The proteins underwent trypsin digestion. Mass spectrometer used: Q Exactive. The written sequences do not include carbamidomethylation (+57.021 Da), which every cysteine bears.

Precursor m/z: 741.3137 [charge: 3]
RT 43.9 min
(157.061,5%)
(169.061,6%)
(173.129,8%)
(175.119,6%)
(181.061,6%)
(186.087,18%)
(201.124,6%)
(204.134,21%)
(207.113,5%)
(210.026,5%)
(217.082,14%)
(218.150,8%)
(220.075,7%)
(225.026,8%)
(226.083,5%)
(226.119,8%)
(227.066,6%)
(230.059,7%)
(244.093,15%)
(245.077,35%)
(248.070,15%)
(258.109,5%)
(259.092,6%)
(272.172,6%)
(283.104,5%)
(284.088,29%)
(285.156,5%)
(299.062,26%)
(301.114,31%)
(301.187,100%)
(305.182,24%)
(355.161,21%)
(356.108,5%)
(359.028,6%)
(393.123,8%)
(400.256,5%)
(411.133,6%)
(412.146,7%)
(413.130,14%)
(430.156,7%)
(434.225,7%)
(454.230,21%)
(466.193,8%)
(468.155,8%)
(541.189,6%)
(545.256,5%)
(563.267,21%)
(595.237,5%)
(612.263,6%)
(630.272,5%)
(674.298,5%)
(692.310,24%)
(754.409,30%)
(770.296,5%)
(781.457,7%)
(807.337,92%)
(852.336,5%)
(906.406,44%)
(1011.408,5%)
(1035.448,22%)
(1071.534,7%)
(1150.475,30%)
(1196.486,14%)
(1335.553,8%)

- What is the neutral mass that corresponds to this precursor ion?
  It comes to 2220.919 Da, via (m/z − 1.00728) × 3.

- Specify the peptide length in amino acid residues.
  Residue count: 21.

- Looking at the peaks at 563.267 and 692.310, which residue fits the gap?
  The gap amounts to 129.043; the matching residue is glutamate (E) at residue mass 129.043.

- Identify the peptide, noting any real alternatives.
  GAEGNEETVGQDEVDEEESAK
ID confidence: 0.99

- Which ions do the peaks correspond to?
  201.124  y2-NH3+
218.150  y2+
258.109  b3+
283.104  int. EGN-H2O
285.156  int. VGQ
301.114  int. EGN
305.182  y3+
412.146  b5-NH3+
430.156  int. EGNE
434.225  y4+
541.189  b6-NH3+
545.256  y5-H2O+
563.267  y5+
674.298  y6-H2O+
692.310  y6+
770.296  b8-H2O+
807.337  y7+
906.406  y8+
1035.448  y9+
1150.475  y10+
1335.553  y12+

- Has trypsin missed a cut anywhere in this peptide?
  No.

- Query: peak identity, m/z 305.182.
  Ion: y3+. m/z: 305.182. Corresponds to the last 3 residues (SAK), charge 1+.